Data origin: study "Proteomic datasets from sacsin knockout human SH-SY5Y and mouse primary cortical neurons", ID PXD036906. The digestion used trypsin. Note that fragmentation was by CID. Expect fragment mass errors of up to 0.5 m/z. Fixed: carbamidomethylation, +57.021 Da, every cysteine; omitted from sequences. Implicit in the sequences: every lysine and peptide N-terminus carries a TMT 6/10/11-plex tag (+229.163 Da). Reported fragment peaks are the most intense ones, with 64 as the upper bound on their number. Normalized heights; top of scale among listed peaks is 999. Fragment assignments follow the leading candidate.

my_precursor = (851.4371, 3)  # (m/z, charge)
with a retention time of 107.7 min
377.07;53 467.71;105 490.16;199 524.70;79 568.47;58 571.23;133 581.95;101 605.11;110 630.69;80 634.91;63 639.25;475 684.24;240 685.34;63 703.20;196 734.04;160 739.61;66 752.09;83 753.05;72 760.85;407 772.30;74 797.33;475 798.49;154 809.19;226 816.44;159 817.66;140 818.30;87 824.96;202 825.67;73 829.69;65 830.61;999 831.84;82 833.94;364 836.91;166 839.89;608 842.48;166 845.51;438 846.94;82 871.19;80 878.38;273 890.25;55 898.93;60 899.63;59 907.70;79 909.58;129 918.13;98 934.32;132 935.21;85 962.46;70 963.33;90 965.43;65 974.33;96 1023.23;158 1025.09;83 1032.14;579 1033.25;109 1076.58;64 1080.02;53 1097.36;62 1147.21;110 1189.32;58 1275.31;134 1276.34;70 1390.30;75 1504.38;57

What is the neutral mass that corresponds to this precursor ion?
Using (m/z − 1.00728) × 3, the mass is 2551.289 Da.

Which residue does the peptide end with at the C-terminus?
Arginine [R].

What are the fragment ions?
377.07	y3
467.71	b6²⁺
490.16	y4
524.70	b7²⁺
571.23	b3
581.95	b8²⁺
605.11	y5
639.25	b9²⁺
684.24	b4
685.34	b4+i
703.20	b10²⁺
734.04	y6
760.85	b11²⁺
797.33	b5
798.49	b5+i
818.30	b12²⁺
845.51	parent-H2O³⁺
878.38	y15²⁺
909.58	b14²⁺
918.13	y8
934.32	b6
935.21	b6+i
965.43	b15-H2O²⁺
974.33	b15²⁺
1032.14	y9 or b16²⁺
1097.36	y19²⁺
1147.21	y10
1189.32	b19²⁺
1275.31	y11
1276.34	y11+i
1390.30	y12
1504.38	y13

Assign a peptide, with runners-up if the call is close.
  EVLLLHNNDQDNALEDLMAR 99%

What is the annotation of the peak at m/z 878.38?
The peak at m/z 878.38 is assigned to y15²⁺, which represents the last 15 residues (HNNDQDNALEDLMAR), charge 2+.